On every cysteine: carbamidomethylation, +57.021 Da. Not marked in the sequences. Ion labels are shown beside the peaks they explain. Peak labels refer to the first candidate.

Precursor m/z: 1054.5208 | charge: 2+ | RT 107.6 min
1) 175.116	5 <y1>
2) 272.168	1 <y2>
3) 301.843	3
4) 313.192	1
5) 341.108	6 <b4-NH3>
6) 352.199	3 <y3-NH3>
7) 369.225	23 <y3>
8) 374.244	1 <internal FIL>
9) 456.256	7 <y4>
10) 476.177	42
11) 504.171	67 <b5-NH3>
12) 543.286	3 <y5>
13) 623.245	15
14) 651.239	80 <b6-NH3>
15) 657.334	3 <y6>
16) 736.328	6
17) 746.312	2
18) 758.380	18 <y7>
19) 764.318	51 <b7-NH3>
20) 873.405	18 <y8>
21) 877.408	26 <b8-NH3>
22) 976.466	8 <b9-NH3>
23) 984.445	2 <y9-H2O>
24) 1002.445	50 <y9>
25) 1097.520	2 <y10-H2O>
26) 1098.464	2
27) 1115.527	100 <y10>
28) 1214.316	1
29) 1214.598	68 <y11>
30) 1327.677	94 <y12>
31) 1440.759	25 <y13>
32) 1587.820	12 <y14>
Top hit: QDGGYFILVIEDTNSSPPR
Estimated probability: 0.99
Modified residues: none; Mass error: +2.3 ppm; Explained intensity: 90%; Neutral mass: 2107.027 Da; Stretches of unproven order: Q1-Y5

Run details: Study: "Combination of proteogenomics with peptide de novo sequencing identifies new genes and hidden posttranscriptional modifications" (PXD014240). Origin (species): Sordaria macrospora. Sample details: strain: R19027 (wild type); genotype: wild type; genome: PRJNA391581; material: mycelium; time: 7 days; medium: BMM liquid medium; method: trypsin digestion, pH 8. The protease here was trypsin.